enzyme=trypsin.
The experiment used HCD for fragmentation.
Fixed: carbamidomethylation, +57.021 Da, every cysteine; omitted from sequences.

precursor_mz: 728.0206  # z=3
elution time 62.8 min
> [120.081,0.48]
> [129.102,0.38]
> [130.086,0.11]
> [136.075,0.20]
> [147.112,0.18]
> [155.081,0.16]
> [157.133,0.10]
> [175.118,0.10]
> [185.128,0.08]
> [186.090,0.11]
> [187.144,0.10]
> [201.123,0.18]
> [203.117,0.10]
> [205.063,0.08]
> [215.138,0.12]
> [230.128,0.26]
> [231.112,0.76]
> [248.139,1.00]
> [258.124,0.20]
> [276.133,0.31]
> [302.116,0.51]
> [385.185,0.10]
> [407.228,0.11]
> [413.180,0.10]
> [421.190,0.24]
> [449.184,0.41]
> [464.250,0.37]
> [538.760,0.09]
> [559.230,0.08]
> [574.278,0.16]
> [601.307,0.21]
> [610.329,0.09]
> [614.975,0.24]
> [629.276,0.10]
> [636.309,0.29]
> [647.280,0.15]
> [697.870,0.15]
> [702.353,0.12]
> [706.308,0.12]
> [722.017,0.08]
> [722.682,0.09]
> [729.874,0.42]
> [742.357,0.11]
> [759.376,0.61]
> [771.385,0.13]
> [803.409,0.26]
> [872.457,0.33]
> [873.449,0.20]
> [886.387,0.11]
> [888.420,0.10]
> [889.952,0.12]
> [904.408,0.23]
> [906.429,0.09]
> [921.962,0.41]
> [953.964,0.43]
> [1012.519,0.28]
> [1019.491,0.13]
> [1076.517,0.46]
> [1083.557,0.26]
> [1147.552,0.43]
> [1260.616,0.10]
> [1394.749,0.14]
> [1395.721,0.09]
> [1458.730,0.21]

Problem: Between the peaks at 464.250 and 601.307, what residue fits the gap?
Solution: The spacing comes out at 137.057. That corresponds to histidine (H), residue mass 137.059.

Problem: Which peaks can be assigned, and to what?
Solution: 120.081 [F immonium] | 129.102 [y1-H2O+] | 130.086 [y1-NH3+] | 136.075 [Y immonium] | 147.112 [y1+] | 155.081 [PG internal] | 157.133 [IA-CO internal] | 185.128 [IA internal] | 187.144 [TI-CO internal] | 205.063 [GM[Oxidation] internal] | 215.138 [TI internal] | 248.139 [a2+] | 258.124 [b2-H2O+] | 276.133 [b2+] | 302.116 [PGM[Oxidation] internal] | 407.228 [y3+] | 413.180 [b4-NH3+] | 449.184 [FPGM[Oxidation] internal] | 464.250 [y4+] | 538.760 [y10++] | 559.230 [b5-H2O+] | 574.278 [y11++] | 601.307 [y5+] | 636.309 [y18+++] | 647.280 [PGM[Oxidation]FPT internal] | 697.870 [y14-CH4SO++] | 702.353 [y6+] | 706.308 [b6-H2O+] | 722.017 [parent-H2O+++] | 729.874 [y14++] | 742.357 [y7-NH3+] | 759.376 [y7+] | 803.409 [y15++] | 872.457 [y8+] | 888.420 [b17++] | 904.408 [b8-H2O+] | 921.962 [y18-CH4SO++] | 953.964 [y18++] | 1012.519 [y10-CH4SO+] | 1019.491 [y9+] | 1076.517 [y10+] | 1083.557 [y11-CH4SO+] | 1147.552 [y11+] | 1260.616 [y12+] | 1458.730 [y14+]

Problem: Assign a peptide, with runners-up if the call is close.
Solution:
#1 QFPGM[Oxidation]FPTIAGM[Oxidation]IGTHGPYK	99%